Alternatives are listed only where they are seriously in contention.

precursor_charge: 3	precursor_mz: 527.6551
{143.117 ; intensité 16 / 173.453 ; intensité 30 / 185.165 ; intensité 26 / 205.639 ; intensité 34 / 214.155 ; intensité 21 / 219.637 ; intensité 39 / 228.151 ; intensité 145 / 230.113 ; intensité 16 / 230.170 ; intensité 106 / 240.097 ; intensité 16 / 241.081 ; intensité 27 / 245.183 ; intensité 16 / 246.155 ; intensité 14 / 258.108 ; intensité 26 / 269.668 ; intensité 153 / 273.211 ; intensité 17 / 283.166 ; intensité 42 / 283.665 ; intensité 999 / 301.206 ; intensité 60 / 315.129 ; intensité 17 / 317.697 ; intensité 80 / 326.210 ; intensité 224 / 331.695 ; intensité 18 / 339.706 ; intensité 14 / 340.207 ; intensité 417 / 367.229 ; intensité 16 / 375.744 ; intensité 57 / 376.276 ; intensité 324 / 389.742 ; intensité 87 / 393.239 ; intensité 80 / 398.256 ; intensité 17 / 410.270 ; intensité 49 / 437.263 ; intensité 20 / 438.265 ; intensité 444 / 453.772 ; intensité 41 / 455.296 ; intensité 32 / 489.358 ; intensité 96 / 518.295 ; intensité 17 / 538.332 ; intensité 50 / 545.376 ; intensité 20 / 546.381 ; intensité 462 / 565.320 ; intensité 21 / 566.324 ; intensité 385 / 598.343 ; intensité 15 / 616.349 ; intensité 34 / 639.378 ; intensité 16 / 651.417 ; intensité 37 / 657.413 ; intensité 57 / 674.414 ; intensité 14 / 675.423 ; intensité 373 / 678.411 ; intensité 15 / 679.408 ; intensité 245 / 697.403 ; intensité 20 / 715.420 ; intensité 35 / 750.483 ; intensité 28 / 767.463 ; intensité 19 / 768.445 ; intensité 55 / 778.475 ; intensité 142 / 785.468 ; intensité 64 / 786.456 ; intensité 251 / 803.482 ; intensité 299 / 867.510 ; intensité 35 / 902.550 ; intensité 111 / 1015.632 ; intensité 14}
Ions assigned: 219.637: b2^2; 230.113: int. QE-CO; 230.170: intact tag; 240.097: int. QE-H2O; 245.183: y2^2; 258.108: int. QE; 273.211: a1; 283.665: b3^2; 301.206: b1; 315.129: int. QEG; 331.695: b4-NH3^2; 340.207: b4^2; 376.276: y1; 389.742: b5^2; 393.239: y5-H2O^2; 410.270: a2; 438.265: b2; 453.772: b6^2; 489.358: y2; 518.295: b7^2; 538.332: a3; 546.381: y3; 566.324: b3; 651.417: a4; 657.413: y4-H2O; 675.423: y4; 679.408: b4; 750.483: a5; 778.475: b5; 785.468: y5-H2O; 786.456: y5-NH3; 803.482: y5; 902.550: y6; 1015.632: y7
Likeliest peptide: [TMT6plex]-AHQLVQEGLK[TMT6plex]
ID confidence: 0.99
Next best: n/a
Modified residues: a TMT 6/10/11-plex tag on the N-terminus and a TMT 6/10/11-plex tag on K10 | Molecular formula: C65[13C]8H123N17[15N]2O19 | Precursor error: -1.1 ppm | Intensity explained: 81% | Bond coverage: 9 of 9 | Measured neutral mass: 1579.943 Da | Order not shown by the fragments: none

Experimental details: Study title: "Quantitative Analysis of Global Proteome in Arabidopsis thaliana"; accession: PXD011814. The biological material was derived from Arabidopsis thaliana. For digestion, trypsin was used. MS2 spectra: HCD, acquired on Q Exactive.